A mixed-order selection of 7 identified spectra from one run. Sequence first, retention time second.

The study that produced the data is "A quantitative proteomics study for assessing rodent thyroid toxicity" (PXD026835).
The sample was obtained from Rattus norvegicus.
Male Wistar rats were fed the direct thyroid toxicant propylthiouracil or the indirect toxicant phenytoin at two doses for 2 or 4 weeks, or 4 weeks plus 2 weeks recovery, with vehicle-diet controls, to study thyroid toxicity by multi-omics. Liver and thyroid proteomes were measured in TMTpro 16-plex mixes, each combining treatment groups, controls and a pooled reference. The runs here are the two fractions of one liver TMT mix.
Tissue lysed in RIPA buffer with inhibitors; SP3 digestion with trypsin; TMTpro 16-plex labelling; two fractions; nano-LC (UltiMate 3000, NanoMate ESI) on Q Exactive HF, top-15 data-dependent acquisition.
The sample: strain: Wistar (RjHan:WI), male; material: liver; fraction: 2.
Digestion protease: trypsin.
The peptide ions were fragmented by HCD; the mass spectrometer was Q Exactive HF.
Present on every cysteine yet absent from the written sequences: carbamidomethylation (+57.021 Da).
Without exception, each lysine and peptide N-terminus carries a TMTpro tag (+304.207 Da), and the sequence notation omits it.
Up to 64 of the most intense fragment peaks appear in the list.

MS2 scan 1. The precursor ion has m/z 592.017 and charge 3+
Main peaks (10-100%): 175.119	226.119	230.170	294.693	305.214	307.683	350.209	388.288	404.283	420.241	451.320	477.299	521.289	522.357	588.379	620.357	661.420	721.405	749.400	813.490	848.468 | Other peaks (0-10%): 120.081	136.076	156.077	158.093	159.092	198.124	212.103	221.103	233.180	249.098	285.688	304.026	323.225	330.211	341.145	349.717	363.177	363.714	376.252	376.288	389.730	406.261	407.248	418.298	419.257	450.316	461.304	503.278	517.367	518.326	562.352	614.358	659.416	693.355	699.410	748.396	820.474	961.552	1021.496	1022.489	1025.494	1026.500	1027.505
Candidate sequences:
1) DTVEVLPQHK [99%]
Assigned peaks:
451.320 y1
588.379 y2
294.693 y2++
813.490 y4
407.248 y4++
420.241 b1
521.289 b2
620.357 b3
749.400 b4
848.468 b5
961.552 b6
699.410 y3-NH3
350.209 y3-NH3++
503.278 b2-H2O
721.405 a4
820.474 a5
198.124 internal-PQ-CO
226.119 internal-PQ
363.177 internal-PQH
305.214 intact tag
Retention time: 53.5 min

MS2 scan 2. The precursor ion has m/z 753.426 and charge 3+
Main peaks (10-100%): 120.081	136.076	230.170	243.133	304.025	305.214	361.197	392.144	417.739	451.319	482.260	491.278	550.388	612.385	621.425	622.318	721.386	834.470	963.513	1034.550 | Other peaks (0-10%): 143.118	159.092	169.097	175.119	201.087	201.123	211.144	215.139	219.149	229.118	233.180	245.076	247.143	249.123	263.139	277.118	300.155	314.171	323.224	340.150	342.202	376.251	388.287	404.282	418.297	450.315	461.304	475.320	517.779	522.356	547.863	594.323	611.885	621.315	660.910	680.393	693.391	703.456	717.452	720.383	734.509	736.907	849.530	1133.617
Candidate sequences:
1) ADMVIEAVFEDLAVK [99%]
Assigned peaks:
451.319 y1
550.388 y2
621.425 y3
734.509 y4
849.530 y5
376.251 b1
491.278 b2
622.318 b3
721.386 b4
834.470 b5
963.513 b6
1034.550 b7
1133.617 b8
594.323 a3
693.391 a4
201.087 internal-EA
201.123 internal-DL-CO
215.139 internal-IE-CO
219.149 internal-VF-CO
229.118 internal-DL
243.133 internal-IE
245.076 internal-ED
247.143 internal-VF
249.123 internal-FE-CO
277.118 internal-FE
300.155 internal-EAV
314.171 internal-IEA
342.202 internal-VIE
392.144 internal-FED
120.081 Imm-F
305.214 intact tag
Retention time: 126.0 min

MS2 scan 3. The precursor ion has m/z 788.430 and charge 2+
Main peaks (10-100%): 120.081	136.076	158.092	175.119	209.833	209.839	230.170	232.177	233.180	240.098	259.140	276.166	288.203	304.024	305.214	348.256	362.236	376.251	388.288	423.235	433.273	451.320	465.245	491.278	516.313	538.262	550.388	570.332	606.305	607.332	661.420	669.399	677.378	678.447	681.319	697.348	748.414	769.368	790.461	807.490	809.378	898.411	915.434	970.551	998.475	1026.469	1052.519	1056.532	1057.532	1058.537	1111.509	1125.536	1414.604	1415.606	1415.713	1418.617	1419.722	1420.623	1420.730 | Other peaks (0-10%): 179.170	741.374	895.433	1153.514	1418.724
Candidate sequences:
1) ADDYEQVK [99%]
Assigned peaks:
451.320 y1
550.388 y2
678.447 y3
807.490 y4
970.551 y5
376.251 b1
491.278 b2
606.305 b3
769.368 b4
898.411 b5
1026.469 b6
1125.536 b7
661.420 y3-NH3
790.461 y4-NH3
348.256 a1
741.374 a4
998.475 a6
136.076 Imm-Y
305.214 intact tag
Retention time: 51.8 min

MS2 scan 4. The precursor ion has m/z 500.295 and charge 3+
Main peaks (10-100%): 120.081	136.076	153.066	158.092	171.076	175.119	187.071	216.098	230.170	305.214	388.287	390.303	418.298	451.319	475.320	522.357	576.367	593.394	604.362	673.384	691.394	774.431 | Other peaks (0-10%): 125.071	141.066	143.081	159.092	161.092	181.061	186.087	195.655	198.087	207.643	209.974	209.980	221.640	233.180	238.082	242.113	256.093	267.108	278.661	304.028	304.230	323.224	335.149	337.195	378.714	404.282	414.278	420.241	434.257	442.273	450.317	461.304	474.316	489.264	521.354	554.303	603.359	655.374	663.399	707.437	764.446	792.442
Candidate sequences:
1) LGESTNAAK [99%]
Assigned peaks:
451.319 y1
522.357 y2
593.394 y3
707.437 y4
418.298 b1
475.320 b2
604.362 b3
691.394 b4
792.442 b5
673.384 b4-H2O
774.431 b5-H2O
390.303 a1
576.367 a3
663.399 a4
764.446 a5
143.081 internal-AA
158.092 internal-NA-CO
186.087 internal-NA
187.071 internal-GE
198.087 internal-TN-H2O
216.098 internal-TN
305.214 intact tag
Retention time: 45.5 min

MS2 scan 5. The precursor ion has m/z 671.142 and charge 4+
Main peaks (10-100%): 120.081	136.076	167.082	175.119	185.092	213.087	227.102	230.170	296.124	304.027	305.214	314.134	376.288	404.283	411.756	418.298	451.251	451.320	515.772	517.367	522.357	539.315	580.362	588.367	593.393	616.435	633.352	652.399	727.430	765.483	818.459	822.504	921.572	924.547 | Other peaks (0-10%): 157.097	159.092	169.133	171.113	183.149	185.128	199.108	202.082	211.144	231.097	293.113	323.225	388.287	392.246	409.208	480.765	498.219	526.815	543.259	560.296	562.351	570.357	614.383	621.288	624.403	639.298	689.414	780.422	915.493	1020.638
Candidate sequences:
1) SFLIGVVVPDPESLPSFAAK [99%]
Assigned peaks:
451.320 y1
522.357 y2
593.393 y3
924.547 y6
392.246 b1
539.315 b2
652.399 b3
765.483 b4
822.504 b5
921.572 b6
1020.638 b7
624.403 a3
157.097 internal-GV
167.082 internal-PS-H2O
171.113 internal-IG
183.149 internal-LP-CO
185.092 internal-PS
199.108 internal-PE-CO
211.144 internal-LP
213.087 internal-PD
227.102 internal-PE
296.124 internal-PES-H2O
314.134 internal-PES
409.208 internal-VPDP
639.298 internal-PDPESL
120.081 Imm-F
305.214 intact tag
Retention time: 116.2 min

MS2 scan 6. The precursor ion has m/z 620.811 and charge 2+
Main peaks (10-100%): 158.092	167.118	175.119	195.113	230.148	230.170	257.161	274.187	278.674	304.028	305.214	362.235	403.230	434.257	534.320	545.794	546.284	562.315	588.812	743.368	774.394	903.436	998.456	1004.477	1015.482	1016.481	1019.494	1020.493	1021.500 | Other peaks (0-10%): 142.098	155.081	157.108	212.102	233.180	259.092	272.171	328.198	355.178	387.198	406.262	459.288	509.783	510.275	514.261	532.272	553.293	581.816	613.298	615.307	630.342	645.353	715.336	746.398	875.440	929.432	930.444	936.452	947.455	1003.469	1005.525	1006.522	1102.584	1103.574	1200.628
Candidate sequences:
1) EQM[Oxidation]EEVR [99%]
Assigned peaks:
175.119 y1
274.187 y2
403.230 y3
532.272 y4
434.257 b1
562.315 b2
157.108 y1-H2O
158.092 y1-NH3
257.161 y2-NH3
514.261 y4-H2O
615.307 y5-CH4SO
743.368 y6-CH4SO
645.353 b3-CH4SO
774.394 b4-CH4SO
903.436 b5-CH4SO
406.262 a1
534.320 a2
588.812 p-CH4SO++
305.214 intact tag
Retention time: 23.0 min

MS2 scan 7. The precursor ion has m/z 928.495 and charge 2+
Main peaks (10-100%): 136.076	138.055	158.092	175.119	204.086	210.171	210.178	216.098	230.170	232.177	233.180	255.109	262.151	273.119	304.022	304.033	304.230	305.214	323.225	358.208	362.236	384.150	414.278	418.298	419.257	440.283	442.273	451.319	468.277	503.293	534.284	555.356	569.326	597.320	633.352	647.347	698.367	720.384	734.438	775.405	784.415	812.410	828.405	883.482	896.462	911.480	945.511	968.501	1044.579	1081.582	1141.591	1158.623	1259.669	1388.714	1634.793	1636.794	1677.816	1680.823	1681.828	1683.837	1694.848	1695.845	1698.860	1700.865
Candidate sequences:
1) YETNVGIQGSQLSR [99%]
Assigned peaks:
175.119 y1
262.151 y2
503.293 y4
647.347 y6
775.405 y7
945.511 y9
1044.579 y10
1158.623 y11
1259.669 y12
1388.714 y13
468.277 b1
597.320 b2
698.367 b3
812.410 b4
911.480 b5
968.501 b6
1081.582 b7
158.092 y1-NH3
358.208 y3-NH3
1141.591 y11-NH3
440.283 a1
569.326 a2
784.415 a4
883.482 a5
216.098 internal-TN
255.109 internal-QGS-H2O
273.119 internal-QGS
136.076 Imm-Y
305.214 intact tag
Retention time: 59.0 min